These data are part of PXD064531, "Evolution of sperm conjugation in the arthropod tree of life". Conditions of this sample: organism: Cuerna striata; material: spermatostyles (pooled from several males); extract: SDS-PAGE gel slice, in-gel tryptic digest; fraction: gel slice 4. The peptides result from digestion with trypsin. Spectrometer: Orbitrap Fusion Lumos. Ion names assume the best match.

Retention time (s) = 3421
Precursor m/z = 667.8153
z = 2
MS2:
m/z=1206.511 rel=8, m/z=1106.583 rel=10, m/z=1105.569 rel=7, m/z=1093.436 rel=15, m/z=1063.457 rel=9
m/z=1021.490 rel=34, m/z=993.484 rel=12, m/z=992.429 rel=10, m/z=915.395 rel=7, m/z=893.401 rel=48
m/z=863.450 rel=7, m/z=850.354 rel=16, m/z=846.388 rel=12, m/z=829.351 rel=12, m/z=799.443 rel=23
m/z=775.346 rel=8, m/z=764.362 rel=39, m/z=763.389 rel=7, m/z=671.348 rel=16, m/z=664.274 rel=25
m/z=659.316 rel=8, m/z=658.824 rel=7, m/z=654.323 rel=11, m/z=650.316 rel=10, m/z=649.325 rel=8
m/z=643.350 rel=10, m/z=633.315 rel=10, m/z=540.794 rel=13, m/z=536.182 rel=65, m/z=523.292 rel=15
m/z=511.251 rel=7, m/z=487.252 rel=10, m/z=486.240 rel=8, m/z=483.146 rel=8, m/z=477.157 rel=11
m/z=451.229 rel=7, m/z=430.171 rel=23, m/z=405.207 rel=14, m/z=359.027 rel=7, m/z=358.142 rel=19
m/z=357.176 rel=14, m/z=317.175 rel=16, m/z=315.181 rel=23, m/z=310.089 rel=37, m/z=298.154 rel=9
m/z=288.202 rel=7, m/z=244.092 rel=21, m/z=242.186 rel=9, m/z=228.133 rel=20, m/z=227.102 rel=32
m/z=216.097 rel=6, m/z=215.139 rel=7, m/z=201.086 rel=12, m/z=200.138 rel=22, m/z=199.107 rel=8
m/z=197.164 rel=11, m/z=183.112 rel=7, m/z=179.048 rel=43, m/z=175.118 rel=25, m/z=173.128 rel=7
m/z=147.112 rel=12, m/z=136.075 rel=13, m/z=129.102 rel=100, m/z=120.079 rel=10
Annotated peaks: {"y1 +C(+57.02)": 179.048, "y2 +M": 310.089, "y4 +PE": 536.182, "y5 +K": 664.274, "y6 +W": 850.354, "y8 +NE": 1093.436, "y9 +L": 1206.511, "b2 +KL": 242.186, "b5 +NEW": 671.348, "b6 +K": 799.443, "b5-NH3": 654.323, "a5": 643.350, "int. LNE": 357.176, "int. PEM": 358.142, "int. NEW": 430.171}
Sequences that fit: {"KLNEWKPEMC(+57.02)": "near certain, 99%"}
Mods: carbamidomethylation on C10 | Formula: C58H91N15O17S2 | Theoretical neutral mass: 1333.6159 Da | Precursor mass error: +0.1 ppm | Matched intensity: 31% | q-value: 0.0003 | Protein: Uncharacterized protein (g.21967, A0A1B6GLW6) | Residues: 416-425 | Precursor neutral mass: 1333.616 Da | Peptide ends: one end was not made by the enzyme